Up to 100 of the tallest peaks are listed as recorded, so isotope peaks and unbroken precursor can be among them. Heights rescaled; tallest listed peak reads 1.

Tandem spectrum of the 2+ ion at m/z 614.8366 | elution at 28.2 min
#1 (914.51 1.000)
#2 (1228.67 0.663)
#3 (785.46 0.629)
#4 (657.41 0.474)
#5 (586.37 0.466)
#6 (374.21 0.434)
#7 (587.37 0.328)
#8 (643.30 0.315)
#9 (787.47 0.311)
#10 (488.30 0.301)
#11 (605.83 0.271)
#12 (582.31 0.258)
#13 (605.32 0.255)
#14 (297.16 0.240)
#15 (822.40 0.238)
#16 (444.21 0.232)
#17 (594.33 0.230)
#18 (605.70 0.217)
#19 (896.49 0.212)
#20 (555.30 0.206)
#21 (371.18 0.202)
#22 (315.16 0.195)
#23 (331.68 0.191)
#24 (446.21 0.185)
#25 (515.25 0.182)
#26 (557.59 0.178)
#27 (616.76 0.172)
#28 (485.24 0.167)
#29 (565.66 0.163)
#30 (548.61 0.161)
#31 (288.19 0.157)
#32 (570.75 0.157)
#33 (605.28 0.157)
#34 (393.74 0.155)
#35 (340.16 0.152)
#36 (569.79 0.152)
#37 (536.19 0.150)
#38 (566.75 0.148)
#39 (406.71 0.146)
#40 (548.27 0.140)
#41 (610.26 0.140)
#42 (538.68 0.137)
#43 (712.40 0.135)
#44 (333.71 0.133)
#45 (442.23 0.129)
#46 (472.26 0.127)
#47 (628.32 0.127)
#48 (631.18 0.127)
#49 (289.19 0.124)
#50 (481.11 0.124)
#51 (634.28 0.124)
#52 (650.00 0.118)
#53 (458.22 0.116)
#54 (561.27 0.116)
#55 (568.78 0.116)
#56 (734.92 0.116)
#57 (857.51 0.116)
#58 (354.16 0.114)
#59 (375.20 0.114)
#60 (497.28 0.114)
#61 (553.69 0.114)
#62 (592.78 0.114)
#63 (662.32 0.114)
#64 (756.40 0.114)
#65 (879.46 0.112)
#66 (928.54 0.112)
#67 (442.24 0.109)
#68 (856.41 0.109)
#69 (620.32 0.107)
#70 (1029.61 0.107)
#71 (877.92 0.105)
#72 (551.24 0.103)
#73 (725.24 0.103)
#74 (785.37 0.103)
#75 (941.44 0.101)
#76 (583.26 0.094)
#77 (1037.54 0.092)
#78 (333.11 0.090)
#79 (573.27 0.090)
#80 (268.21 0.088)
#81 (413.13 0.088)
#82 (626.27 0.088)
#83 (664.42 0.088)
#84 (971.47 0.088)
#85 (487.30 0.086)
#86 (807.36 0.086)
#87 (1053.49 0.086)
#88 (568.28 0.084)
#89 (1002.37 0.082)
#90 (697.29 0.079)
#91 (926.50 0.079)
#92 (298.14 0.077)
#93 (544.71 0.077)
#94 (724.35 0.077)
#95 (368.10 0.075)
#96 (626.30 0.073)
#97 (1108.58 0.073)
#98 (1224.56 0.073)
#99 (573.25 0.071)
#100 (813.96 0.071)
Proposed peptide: NSLEQAVIAQR
Chance of being right: 99%
Also possible: none found
Precursor error: +1.2 ppm; Backbone bonds with an ion: 7 of 10; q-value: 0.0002; Order not shown by the fragments: N1-L3, Q10-R11
Matched peaks: 914.51 is y8, 1228.67 is prec, 785.46 is y7, 657.41 is y6, 586.37 is y5, 374.21 is y3, 587.37 is y5 M+1, 643.30 is b6, 605.83 is prec-H2O²⁺, 297.16 is b3-H2O, 444.21 is b4, 896.49 is y8-H2O, 315.16 is b3, 442.23 is internal LEQA, 458.22 is internal SLEQ, 1037.54 is b10-NH3, 626.27 is b6-NH3, 487.30 is y4, 926.50 is b9, 298.14 is b3-NH3, 724.35 is b7-H2O

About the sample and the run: The sample derives from Caulobacter vibrioides NA1000. Peptides were generated by digestion with trypsin. Source instrument: timsTOF Pro.